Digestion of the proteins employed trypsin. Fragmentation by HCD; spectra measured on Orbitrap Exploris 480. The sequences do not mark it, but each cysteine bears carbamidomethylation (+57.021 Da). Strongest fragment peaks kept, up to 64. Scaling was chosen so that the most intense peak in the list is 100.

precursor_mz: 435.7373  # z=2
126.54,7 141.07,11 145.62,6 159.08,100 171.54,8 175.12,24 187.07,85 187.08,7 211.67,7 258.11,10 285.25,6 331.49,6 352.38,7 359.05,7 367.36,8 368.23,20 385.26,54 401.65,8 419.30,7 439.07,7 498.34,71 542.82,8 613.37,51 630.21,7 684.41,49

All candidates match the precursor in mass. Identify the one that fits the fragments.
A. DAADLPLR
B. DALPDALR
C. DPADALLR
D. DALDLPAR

A, namely DAADLPLR. Count the b and y ions that match: 7 for A, 3 for B, 1 for C and 3 for D.

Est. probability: 99%
Peaks accounted for: {"159.08": "a(2)", "175.12": "y(1)", "187.07": "b(2)", "258.11": "b(3)", "368.23": "y(3)-NH3", "385.26": "y(3)", "498.34": "y(4)", "613.37": "y(5)", "684.41": "y(6)"}